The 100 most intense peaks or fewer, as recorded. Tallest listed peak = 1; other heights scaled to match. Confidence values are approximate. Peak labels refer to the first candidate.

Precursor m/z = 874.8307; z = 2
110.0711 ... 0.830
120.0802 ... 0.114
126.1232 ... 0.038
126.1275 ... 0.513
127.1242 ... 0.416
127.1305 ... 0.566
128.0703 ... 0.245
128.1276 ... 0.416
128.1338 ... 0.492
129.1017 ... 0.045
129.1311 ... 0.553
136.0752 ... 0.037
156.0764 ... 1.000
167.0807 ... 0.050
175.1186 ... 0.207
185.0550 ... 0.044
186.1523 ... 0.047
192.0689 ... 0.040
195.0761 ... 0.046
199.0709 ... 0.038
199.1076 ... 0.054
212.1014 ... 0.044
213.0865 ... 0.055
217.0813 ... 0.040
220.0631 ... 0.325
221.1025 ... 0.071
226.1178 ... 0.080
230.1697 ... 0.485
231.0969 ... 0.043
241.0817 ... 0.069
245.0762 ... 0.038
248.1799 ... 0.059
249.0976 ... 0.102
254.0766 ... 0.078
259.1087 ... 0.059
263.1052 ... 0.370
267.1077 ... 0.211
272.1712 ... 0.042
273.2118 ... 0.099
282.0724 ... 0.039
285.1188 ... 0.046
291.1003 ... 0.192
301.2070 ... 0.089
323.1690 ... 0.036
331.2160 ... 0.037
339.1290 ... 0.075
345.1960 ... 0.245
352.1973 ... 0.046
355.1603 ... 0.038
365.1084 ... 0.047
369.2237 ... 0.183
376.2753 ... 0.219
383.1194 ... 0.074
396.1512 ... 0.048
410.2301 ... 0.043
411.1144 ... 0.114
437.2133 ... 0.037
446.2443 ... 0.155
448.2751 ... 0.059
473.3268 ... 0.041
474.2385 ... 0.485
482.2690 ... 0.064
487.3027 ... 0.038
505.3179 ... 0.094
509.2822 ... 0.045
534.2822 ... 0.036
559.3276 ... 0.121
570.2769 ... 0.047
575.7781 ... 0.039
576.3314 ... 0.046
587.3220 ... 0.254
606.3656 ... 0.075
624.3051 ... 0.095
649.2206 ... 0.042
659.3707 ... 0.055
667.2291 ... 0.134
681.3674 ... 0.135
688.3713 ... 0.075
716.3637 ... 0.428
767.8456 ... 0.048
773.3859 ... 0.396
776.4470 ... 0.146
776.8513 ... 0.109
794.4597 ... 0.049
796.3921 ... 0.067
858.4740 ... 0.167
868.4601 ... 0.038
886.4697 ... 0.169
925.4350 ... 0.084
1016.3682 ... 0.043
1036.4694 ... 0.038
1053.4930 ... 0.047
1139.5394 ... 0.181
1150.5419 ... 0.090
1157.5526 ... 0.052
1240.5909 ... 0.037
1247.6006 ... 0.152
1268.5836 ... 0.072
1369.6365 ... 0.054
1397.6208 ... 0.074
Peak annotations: 156.0764: y1+ +H, 285.1188: y2+ +E, 345.1960: b1+ +[TMT6plex]-D, 474.2385: b2+ +E, 587.3220: b3+ +I, 716.3637: b4+ +E, 773.3859: b5+ +G, 886.4697: b6+ +L, 267.1077: y2-H2O+, 396.1512: y3-H2O+, 868.4601: b6-H2O+, 446.2443: a2+, 559.3276: a3+, 688.3713: a4+, 858.4740: a6+, 110.0711: immonium H, 230.1697: whole tag, 126.1232: reporter ion, 126.1275: reporter ion, 127.1242: reporter ion, 127.1305: reporter ion, 128.1276: reporter ion, 128.1338: reporter ion, 129.1311: reporter ion
Best match: [TMT6plex]-DEIEGLS[Phospho]S[Phospho]DEEH [99%]
Modified residues: a TMT 6/10/11-plex tag on the N-terminus, phosphorylation on S7 and phosphorylation on S8
Chemical formula: C62[13C]4H104N15[15N]O35P2
Monoisotopic mass: 1747.6430 Da
Source protein: Alpha- and gamma-adaptin-binding protein p34 (AAGAB, Q6PD74)

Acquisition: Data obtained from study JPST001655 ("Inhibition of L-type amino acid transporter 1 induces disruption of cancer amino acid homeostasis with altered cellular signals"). Taxon: Homo sapiens. The peptides result from digestion with trypsin. Acquisition was done on Q Exactive.